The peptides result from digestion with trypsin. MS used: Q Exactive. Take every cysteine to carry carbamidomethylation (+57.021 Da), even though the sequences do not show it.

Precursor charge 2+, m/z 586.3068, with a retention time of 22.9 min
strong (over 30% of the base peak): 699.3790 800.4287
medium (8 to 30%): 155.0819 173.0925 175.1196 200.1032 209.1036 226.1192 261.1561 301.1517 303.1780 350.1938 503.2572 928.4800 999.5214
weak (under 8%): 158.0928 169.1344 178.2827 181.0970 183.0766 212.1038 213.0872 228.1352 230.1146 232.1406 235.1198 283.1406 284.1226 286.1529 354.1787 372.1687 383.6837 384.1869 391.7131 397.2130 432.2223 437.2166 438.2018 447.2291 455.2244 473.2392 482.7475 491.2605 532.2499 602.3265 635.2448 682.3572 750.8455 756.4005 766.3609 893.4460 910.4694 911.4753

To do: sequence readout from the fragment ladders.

Converting the precursor at m/z 586.3068 (2+) to neutral mass gives 1170.599 Da.

y series, read from the C-terminus, beginning at water plus a proton (19.018):
y1 175.1196: +156.1018 = R
y2 303.1780: +128.0584 = Q
y3 432.2223: +129.0443 = E
y4 503.2572: +71.0349 = A
y5 602.3265: +99.0693 = V
y6 699.3790: +97.0525 = P
y7 800.4287: +101.0497 = T
y8 928.4800: +128.0513 = Q
y9 999.5214: +71.0414 = A
Last y ion to MH+: 172.08 = a gap, perhaps A + T

b series, N-terminal residue first, counted from a proton (1.007):
b2 173.0925: +172.0852 = a gap, perhaps A + T
b? 473.2392: +300.1467 = residues left unassigned

Combined: {172.0852}AQTPVAEQR. These steps give only the mass of each gap.

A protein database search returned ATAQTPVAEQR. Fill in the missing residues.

172.0852: AT, 172.085 by calculation
Whole peptide: calculated 1170.599 Da, measured 1170.599.

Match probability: 99%
Fragment ions:
| m/z | ion |
|---|---|
| 699.3790 | y6 |
| 800.4287 | y7 |
| 155.0819 | b2-H2O |
| 173.0925 | b2 |
| 303.1780 | y2 |
| 200.1032 | int(AQ) |
| 226.1192 | b3-H2O |
| 503.2572 | y4 |
| 928.4800 | y8 |
| 999.5214 | y9 |
| 175.1196 | y1 |
| 301.1517 | int(TAQ) |
| 350.1938 | y6++ |
| 212.1038 | int(QT-H2O) |
| 391.7131 | y7-H2O++ |
| 682.3572 | y6-NH3 |
| 602.3265 | y5 |
| 230.1146 | int(QT) |
| 910.4694 | y8-H2O |
| 473.2392 | b5 |
| 432.2223 | y3 |
| 286.1529 | y2-NH3 |
| 491.2605 | y9-H2O++ |
| 455.2244 | b5-H2O |
| 283.1406 | int(TAQ-H2O) |
| 354.1787 | b4-H2O |
| 158.0928 | y1-NH3 |